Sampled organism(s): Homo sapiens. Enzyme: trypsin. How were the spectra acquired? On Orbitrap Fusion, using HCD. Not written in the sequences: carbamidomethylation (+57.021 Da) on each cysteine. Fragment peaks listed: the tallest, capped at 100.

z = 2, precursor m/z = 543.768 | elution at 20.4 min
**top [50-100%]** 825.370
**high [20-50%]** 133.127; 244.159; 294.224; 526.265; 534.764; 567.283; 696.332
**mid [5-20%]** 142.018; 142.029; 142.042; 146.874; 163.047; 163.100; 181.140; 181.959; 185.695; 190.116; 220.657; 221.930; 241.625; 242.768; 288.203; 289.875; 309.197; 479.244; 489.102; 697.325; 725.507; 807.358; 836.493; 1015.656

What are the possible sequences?
EK[+4.0251]EEEEQR[+6.0201] (confidence 99%)

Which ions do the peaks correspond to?
825.370 y6, 696.332 y5, 244.159 b2-18, 534.764 p-18(2+), 567.283 y4, 807.358 y6-18, 309.197 y2, 181.140 y1, 479.244 y7(2+)

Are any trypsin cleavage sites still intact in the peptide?
None were missed.

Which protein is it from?
Eukaryotic translation initiation factor 3 subunit A (EIF3A, Q14152), residues 809 to 816.

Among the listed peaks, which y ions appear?
y1, y2, y4, y5, y6 and y7.